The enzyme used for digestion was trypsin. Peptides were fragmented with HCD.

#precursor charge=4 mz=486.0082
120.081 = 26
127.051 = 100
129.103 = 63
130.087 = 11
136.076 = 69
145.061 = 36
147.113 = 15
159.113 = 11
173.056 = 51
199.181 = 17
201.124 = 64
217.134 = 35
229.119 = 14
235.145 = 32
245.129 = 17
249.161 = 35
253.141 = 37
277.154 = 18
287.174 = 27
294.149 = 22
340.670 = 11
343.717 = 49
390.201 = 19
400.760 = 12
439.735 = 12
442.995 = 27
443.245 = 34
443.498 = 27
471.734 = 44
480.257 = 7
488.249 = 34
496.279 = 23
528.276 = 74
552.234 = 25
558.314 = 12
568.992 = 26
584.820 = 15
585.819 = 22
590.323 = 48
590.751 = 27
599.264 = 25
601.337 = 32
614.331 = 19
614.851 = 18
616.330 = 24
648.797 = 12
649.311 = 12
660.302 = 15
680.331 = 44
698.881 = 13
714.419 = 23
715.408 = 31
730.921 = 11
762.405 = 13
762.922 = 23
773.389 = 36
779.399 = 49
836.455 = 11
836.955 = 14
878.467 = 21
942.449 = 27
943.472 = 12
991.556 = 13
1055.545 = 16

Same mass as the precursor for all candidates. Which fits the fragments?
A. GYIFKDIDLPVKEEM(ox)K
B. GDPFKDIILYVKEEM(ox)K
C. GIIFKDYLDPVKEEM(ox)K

B, that is, GDPFKDIILYVKEEM(ox)K.

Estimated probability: 0.99
What each peak is: [(120.081, "immonium F"), (129.103, "y1-H2O"), (130.087, "y1-NH3"), (136.076, "immonium Y"), (145.061, "a2"), (147.113, "y1"), (173.056, "b2"), (294.149, "y2"), (340.670, "y5++"), (390.201, "y6++"), (439.735, "y7-CH4SO++"), (442.995, "y14++++"), (443.245, "y14++++ isotope"), (443.498, "y14++++ 2nd isotope"), (471.734, "y7++"), (488.249, "DPFK internal"), (496.279, "y8-CH4SO++"), (528.276, "y8++"), (552.234, "y4"), (584.820, "y9++"), (590.323, "y14+++"), (601.337, "PFKDI internal"), (616.330, "y5-CH4SO"), (660.302, "b6"), (680.331, "y5"), (698.881, "y11++"), (714.419, "PFKDII internal"), (730.921, "y12-CH4SO++"), (762.922, "y12++"), (773.389, "b7"), (779.399, "y6"), (836.455, "y13++"), (836.955, "y13++ isotope"), (878.467, "y7-CH4SO"), (1055.545, "y8")]